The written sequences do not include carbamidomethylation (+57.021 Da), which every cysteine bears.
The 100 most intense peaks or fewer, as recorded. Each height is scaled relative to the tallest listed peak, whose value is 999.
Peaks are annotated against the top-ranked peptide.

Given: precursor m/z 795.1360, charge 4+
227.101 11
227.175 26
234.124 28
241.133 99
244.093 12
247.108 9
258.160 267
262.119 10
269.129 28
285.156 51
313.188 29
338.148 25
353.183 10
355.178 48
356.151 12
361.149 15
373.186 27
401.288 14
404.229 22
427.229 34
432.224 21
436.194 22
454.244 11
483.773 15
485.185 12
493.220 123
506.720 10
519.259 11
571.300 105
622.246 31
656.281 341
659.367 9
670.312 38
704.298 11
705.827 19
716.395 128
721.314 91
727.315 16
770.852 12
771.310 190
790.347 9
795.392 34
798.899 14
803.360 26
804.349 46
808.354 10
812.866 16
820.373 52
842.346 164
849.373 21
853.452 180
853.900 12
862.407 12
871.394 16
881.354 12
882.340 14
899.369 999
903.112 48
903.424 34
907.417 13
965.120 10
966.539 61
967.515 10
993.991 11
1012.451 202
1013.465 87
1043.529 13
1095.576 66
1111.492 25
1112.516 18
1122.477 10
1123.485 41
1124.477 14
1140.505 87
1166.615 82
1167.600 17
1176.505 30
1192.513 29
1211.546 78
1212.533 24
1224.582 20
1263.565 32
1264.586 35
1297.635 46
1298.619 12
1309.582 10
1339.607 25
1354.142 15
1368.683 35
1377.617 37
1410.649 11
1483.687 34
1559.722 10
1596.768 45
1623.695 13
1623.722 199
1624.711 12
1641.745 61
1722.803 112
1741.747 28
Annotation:
227.175  int LL
234.124  int NF-CO
244.093  int EN
258.160  y(2)-H2O
262.119  int NF
285.156  b(3)
313.188  int LAQ
404.229  a(4)
432.224  b(4)
436.194  y(3)
493.220  y(4)
519.259  b(5)
656.281  y(5)
704.298  b(7)-NH3
721.314  b(7)
770.852  b(14)^2
771.310  y(6)
803.360  b(8)-NH3
812.866  b(15)-NH3^2
820.373  b(8)
842.346  y(7)
862.407  b(16)-NH3^2
881.354  y(8)-H2O
882.340  y(8)-NH3
899.369  y(8)
965.120  y(26)^3
1012.451  y(9)
1123.485  y(10)-NH3
1140.505  y(10)
1211.546  y(11)
1263.565  b(12)
1377.617  b(13)
1623.722  b(15)-H2O
1641.745  b(15)
1722.803  b(16)-H2O
What it could be:
1. VANFSSDVKDAENYTVLLAQIGADYGCTR - 0.99
PTMs: only the fixed ones
Chemical formula: C137H213N37O48S
Theoretical neutral mass: 3176.5084 Da
Bond coverage: 18 of 28
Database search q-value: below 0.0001
Neutral mass: 3176.515 Da

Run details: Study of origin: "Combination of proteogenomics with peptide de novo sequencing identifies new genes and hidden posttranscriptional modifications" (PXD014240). The sample was sourced from Sordaria macrospora. Conditions of this sample: strain: R19027 (wild type); genotype: wild type; genome: PRJNA391581; material: mycelium; time: 7 days; medium: BMM liquid medium; method: trypsin digestion, pH 8. Digestion: trypsin.